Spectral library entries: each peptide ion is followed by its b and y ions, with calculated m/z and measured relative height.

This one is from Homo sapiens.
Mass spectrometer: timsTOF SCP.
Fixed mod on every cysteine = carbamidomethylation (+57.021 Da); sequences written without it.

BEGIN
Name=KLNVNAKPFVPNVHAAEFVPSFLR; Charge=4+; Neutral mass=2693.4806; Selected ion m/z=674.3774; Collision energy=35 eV
# | Peak m/z | rel_int [%] | ion
1 | 619.356 | 100 | y5
2 | 637.338 | 83 | y11^2+
3 | 310.182 | 81 | y5^2+
4 | 718.425 | 74 | y6
5 | 841.954 | 69 | y15^2+
6 | 435.271 | 67 | y3
7 | 743.894 | 62 | y13^2+
8 | 792.420 | 61 | y14^2+
9 | 964.015 | 60 | y17^2+
10 | 497.771 | 60 | y8^2+
11 | 915.505 | 57 | b17^2+
12 | 865.493 | 53 | y7
13 | 1065.573 | 48 | y9
14 | 686.872 | 45 | y12^2+
15 | 522.303 | 44 | y4
16 | 1136.610 | 40 | y10
17 | 1038.573 | 36 | b19^2+
18 | 865.525 | 34 | b8
19 | 994.536 | 33 | y8
20 | 640.378 | 31 | b6
21 | 1273.669 | 30 | y11
END

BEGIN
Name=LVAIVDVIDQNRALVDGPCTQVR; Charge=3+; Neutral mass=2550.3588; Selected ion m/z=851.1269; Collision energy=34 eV
# | Peak m/z | rel_int [%] | ion
1 | 284.197 | 100 | b3
2 | 1078.050 | 65 | y19^2+
3 | 397.281 | 59 | b4
4 | 760.943 | 57 | b14^2+
5 | 1028.516 | 49 | y18^2+
6 | 608.311 | 45 | y11^2+
7 | 516.251 | 43 | y9^2+
8 | 704.401 | 41 | b13^2+
9 | 710.445 | 41 | b7
10 | 380.692 | 39 | y6^2+
11 | 864.926 | 39 | y15^2+
12 | 1134.592 | 35 | y20^2+
13 | 810.478 | 34 | b15^2+
14 | 503.294 | 33 | y4
15 | 611.376 | 33 | b6
16 | 817.398 | 27 | y7
17 | 760.377 | 26 | y6
18 | 663.324 | 25 | y5
19 | 932.425 | 23 | y8
20 | 823.529 | 22 | b8
21 | 496.349 | 22 | b5
22 | 938.556 | 21 | b9
END

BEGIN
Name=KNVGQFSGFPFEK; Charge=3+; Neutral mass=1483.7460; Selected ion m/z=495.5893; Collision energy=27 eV
# | Peak m/z | rel_int [%] | ion
1 | 520.277 | 100 | y4
2 | 667.345 | 58 | y5
3 | 399.235 | 56 | b4
4 | 381.201 | 55 | b7^2+
5 | 264.150 | 54 | b5^2+
6 | 260.642 | 52 | y4^2+
7 | 527.294 | 51 | b5
8 | 811.398 | 49 | y7
9 | 958.467 | 38 | y8
10 | 674.362 | 36 | b6
11 | 334.176 | 33 | y5^2+
12 | 342.214 | 33 | b3
13 | 818.416 | 23 | b8
14 | 423.224 | 23 | y3
15 | 965.484 | 22 | b9
16 | 276.155 | 19 | y2
17 | 724.366 | 19 | y6
END

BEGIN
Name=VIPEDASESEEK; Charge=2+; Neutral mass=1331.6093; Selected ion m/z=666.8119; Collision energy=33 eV
# | Peak m/z | rel_int [%] | ion
1 | 894.369 | 100 | y8
2 | 492.230 | 82 | y4
3 | 708.305 | 70 | y6
4 | 621.273 | 68 | y5
5 | 779.342 | 61 | y7
6 | 1023.411 | 60 | y9
7 | 1120.464 | 49 | y10
END

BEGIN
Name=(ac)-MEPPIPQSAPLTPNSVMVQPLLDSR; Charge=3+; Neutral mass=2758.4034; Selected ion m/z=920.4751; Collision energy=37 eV
# | Peak m/z | rel_int [%] | ion
1 | 828.457 | 100 | y7
2 | 700.399 | 90 | y6
3 | 1229.162 | 80 | y23^2+
4 | 728.385 | 79 | y13^2+
5 | 1075.567 | 61 | y20^2+
6 | 610.291 | 58 | b5
7 | 922.434 | 56 | b8
8 | 883.977 | 43 | y16^2+
9 | 1058.566 | 31 | y9
10 | 1455.762 | 31 | y13
11 | 303.101 | 30 | b2
END

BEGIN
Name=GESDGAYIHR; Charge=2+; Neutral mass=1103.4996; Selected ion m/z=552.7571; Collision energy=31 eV
# | Peak m/z | rel_int [%] | ion
1 | 312.178 | 100 | y2
2 | 716.384 | 64 | y6
3 | 918.443 | 60 | y8
4 | 588.325 | 47 | y4
5 | 659.362 | 47 | y5
6 | 425.262 | 43 | y3
7 | 831.411 | 33 | y7
8 | 930.395 | 28 | b9
9 | 389.130 | 15 | b4
10 | 793.336 | 6 | b8
END

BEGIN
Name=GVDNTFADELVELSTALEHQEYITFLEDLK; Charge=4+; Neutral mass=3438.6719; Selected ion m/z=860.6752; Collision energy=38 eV
# | Peak m/z | rel_int [%] | ion
1 | 433.237 | 100 | y7^2+
2 | 820.347 | 68 | b8
3 | 1140.076 | 65 | y19^2+
4 | 1019.012 | 52 | y17^2+
5 | 1062.474 | 52 | b10
6 | 764.419 | 49 | y6
7 | 949.390 | 47 | b9
8 | 865.467 | 44 | y7
9 | 1150.040 | 43 | b21^2+
10 | 487.215 | 40 | b5
END

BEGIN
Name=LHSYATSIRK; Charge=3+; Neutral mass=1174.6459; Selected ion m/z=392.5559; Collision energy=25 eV
# | Peak m/z | rel_int [%] | ion
1 | 675.415 | 100 | y6
2 | 604.378 | 82 | y5
3 | 572.283 | 80 | b5
4 | 503.330 | 69 | y4
5 | 338.182 | 66 | b3
6 | 416.298 | 39 | y3
END

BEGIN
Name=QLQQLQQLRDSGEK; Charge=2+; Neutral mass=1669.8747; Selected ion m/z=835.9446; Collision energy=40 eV
# | Peak m/z | rel_int [%] | ion
1 | 370.208 | 100 | b3
2 | 932.480 | 95 | y8
3 | 420.209 | 84 | y4
4 | 739.410 | 82 | b6
5 | 867.468 | 82 | b7
6 | 535.236 | 71 | y5
7 | 691.337 | 69 | y6
8 | 1060.538 | 43 | y9
9 | 980.552 | 42 | b8
10 | 804.421 | 39 | y7
END

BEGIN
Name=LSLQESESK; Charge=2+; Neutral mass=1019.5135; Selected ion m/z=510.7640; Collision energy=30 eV
# | Peak m/z | rel_int [%] | ion
1 | 314.207 | 100 | b3
2 | 707.321 | 89 | y6
3 | 450.219 | 83 | y4
4 | 820.405 | 76 | y7
5 | 907.437 | 74 | y8
6 | 579.262 | 66 | y5
END